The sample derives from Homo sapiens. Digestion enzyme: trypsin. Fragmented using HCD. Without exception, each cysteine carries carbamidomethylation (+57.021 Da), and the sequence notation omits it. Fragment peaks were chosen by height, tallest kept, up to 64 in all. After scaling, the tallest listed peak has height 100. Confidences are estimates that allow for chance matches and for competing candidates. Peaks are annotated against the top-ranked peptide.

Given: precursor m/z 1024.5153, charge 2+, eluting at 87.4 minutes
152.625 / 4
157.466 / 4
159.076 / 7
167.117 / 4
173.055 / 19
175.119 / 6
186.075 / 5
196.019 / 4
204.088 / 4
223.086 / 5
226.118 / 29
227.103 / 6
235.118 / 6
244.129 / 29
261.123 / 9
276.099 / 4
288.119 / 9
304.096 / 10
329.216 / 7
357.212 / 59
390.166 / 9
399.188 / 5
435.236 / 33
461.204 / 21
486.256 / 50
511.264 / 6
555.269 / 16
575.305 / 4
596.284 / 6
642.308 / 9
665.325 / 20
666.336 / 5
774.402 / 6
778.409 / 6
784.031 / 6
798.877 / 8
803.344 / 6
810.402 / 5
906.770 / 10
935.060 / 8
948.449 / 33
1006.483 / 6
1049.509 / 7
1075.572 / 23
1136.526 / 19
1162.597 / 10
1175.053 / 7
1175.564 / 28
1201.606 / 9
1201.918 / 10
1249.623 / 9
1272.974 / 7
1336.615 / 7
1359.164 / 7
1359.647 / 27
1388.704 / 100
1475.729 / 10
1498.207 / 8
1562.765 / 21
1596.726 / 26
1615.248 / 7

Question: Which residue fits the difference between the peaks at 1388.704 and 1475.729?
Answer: The interval measures 87.025 and matches serine (S), residue mass 87.032.

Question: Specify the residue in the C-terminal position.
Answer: Arginine [R].

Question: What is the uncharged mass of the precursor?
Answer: 2047.016 Da, from (m/z − 1.00728) × 2.

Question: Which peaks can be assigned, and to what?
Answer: 175.119 [y1], 226.118 [b2-H2O], 227.103 [int PE], 244.129 [b2], 261.123 [int PY], 329.216 [a3], 357.212 [b3], 390.166 [int EPY], 435.236 [y3], 486.256 [b4], 642.308 [b6-H2O], 665.325 [y5], 778.409 [y6], 1075.572 [y9], 1162.597 [y10], 1388.704 [y12], 1475.729 [y13], 1562.765 [y14]

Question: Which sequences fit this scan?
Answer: [Carbamyl]-TVIESSPESPVTITEPYR
Confidence: very high, 99%

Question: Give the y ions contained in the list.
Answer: y1, y3, y5, y6, y9, y10, y12, y13 and y14.

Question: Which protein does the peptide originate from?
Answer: Gem-associated protein 5 (GEMIN5, Q8TEQ6), residues 616 to 633.

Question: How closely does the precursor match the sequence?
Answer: Theoretical m/z = 1024.5128, thus error = +2.5 ppm.